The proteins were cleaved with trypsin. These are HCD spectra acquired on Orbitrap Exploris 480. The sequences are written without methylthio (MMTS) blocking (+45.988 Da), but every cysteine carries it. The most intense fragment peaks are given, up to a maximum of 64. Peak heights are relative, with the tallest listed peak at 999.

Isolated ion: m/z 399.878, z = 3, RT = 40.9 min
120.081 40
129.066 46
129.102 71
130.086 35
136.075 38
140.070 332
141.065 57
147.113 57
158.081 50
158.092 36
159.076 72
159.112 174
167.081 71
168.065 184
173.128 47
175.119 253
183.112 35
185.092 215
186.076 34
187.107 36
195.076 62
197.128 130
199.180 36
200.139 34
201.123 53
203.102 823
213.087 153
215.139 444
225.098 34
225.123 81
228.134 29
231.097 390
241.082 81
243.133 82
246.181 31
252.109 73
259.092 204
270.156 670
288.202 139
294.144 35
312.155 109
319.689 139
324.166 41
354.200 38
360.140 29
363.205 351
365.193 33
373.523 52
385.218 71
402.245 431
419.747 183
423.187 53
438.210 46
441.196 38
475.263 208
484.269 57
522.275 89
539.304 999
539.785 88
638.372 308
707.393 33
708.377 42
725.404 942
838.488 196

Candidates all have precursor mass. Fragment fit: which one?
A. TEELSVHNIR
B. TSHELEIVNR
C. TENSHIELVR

(A)
Matched b and y ions per candidate: 14 for A, 1 for B and 3 for C.

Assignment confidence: 99%
Annotated peaks: {"y1": 175.119, "y2": 288.202, "y3": 402.245, "y4": 539.304, "y4(2+)": 270.156, "y5": 638.372, "y5(2+)": 319.689, "y6": 725.404, "y6(2+)": 363.205, "y7": 838.488, "y7(2+)": 419.747, "y8(2+)": 484.269, "b2": 231.097, "b3": 360.140, "y1-NH3": 158.092, "y3-NH3": 385.218, "y4-NH3": 522.275, "y6-H2O": 707.393, "y6-NH3": 708.377, "y6-H2O(2+)": 354.200, "y8-H2O(2+)": 475.263, "y9-H2O(2+)": 539.785, "b2-H2O": 213.087, "a2": 203.102, "internal-SV-CO": 159.112, "internal-LS-CO": 173.128, "internal-LS-H2O": 183.112, "internal-SV": 187.107, "internal-NI-CO": 200.139, "internal-LS": 201.123, "internal-EL-CO": 215.139, "internal-EL-H2O": 225.123, "internal-NI": 228.134, "internal-EE-H2O": 241.082, "internal-EL": 243.133, "internal-HN": 252.109, "internal-EE": 259.092, "internal-SVH": 324.166, "internal-HNI": 365.193, "internal-SVHN": 438.210}